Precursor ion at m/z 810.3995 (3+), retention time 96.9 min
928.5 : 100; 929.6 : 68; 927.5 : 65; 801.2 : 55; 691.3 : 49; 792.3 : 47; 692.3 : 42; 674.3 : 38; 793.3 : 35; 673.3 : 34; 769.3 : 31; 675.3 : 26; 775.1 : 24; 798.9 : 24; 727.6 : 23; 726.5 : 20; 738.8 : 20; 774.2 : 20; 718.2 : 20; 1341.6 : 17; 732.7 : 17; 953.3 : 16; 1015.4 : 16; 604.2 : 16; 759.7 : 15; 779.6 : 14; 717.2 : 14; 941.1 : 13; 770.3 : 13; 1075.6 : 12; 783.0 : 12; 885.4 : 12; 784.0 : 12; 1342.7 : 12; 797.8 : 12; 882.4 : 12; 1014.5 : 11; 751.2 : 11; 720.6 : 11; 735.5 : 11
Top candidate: DTPLSEFFNVQVVALNSYEEK
Estimated probability: 60%
Close rivals: none of these 40%
Fragment matches: 769.3 y6, 770.3 y6 M+1, 882.4 y7, 953.3 y8

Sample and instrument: For digestion, trypsin was used. The method of fragmentation was CID. MS2 resolution: low (0.5 m/z tolerance).